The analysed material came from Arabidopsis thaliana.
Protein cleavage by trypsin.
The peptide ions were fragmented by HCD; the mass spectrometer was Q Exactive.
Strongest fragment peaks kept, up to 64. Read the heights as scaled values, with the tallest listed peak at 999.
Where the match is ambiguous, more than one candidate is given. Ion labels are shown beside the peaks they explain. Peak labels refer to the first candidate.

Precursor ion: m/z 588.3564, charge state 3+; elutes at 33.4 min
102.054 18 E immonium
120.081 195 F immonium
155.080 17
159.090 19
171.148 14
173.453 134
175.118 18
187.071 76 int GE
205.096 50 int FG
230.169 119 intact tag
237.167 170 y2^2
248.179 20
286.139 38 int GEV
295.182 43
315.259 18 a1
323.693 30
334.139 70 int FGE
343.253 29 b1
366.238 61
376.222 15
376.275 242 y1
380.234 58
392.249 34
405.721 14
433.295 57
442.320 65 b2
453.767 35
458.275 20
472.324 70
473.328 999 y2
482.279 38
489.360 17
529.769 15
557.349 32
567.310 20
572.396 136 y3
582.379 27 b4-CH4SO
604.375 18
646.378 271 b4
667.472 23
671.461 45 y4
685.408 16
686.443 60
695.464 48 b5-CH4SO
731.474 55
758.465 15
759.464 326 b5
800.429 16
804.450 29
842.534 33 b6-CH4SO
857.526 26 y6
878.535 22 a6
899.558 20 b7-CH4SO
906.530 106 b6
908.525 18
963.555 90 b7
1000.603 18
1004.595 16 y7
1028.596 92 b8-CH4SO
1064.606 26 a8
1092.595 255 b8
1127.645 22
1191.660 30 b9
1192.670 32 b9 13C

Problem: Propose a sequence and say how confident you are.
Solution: [+229.1629]-IVM[+15.9949]GLFGEVVPK[+229.1629] (confident, 99%)

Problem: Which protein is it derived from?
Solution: Peptidyl-prolyl cis-trans isomerase CYP20-3, chloroplastic (CYP20-3, P34791), residues 111 to 122 (not unique: other genes encoding it, 2).

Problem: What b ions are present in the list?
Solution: b1, b2, b4, b5, b6, b7, b8 and b9.

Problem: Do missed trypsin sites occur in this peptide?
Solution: None were missed.